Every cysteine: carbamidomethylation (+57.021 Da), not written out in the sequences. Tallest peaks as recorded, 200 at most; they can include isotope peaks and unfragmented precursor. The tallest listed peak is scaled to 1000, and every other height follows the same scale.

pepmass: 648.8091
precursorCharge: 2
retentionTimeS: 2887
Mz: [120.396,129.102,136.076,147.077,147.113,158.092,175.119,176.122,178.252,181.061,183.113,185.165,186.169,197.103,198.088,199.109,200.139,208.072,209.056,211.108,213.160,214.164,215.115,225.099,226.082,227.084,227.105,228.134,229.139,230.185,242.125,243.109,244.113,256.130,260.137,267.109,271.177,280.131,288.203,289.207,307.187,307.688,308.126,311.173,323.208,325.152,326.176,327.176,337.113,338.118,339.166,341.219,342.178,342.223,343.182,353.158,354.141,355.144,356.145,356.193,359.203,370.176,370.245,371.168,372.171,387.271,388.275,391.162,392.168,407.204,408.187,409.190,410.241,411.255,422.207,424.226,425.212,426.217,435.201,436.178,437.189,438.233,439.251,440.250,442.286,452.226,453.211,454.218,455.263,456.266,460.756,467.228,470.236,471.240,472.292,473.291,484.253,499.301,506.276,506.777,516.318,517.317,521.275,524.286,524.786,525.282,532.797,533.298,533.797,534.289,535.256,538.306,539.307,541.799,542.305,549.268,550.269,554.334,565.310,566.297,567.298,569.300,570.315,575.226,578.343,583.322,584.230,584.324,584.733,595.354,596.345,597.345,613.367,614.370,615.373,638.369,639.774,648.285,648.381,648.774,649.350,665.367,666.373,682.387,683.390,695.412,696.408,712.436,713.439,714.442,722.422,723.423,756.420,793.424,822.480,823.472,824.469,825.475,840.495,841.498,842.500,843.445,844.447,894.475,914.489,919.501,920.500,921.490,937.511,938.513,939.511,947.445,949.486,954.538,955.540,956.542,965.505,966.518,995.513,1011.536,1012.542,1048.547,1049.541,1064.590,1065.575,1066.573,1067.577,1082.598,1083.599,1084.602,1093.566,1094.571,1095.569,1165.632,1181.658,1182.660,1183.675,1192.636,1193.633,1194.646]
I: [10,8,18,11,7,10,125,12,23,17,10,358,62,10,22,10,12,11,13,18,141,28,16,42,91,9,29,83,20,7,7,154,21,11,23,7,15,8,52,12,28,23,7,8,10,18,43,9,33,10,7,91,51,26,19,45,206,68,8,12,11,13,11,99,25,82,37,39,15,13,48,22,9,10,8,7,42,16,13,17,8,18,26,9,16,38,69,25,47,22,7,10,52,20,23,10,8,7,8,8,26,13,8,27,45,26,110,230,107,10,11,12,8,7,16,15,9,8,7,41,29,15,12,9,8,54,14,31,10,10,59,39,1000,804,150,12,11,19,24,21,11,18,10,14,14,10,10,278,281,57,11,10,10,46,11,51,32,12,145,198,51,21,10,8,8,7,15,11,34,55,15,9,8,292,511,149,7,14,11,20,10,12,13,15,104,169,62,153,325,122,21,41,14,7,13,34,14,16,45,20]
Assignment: DGETTPYTLSGR
Match confidence: high
Modified residues: none
Monoisotopic mass: 1295.5994 Da
Mass error: +3.3 ppm
Cleavages seen: 5 of 11
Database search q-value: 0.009
Neutral mass: 1295.604 Da
Residues the ladder does not order: D1-E3, P6-Y7, T8-G11
Annotated peaks: 136.076 [immonium Y] | 158.092 [y1-NH3] | 175.119 [y1] | 176.122 [y1 isotope] | 215.115 [y2-NH3] | 533.298 [y5] | 793.424 [y7] | 894.475 [y8] | 995.513 [y9]
Probably mixed in: IVQNQVPEVLR/2 at m/z 647.88, with 213.160 [b2] | 288.203 [y2] | 341.219 [b3] | 387.271 [y3] | 455.263 [b4] | 583.322 [b5] | 613.367 [y5] | 682.387 [b6] | 712.436 [y6] | 840.495 [y7] | 954.538 [y8] | 1082.598 [y9] | 1181.658 [y10]

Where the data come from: The sample was sourced from Moorella thermoacetica ATCC 39073. Sample details: strain: ATCC 39073. The peptides come from proteins digested with trypsin. Fragmentation: HCD; instrument: Orbitrap Fusion Lumos.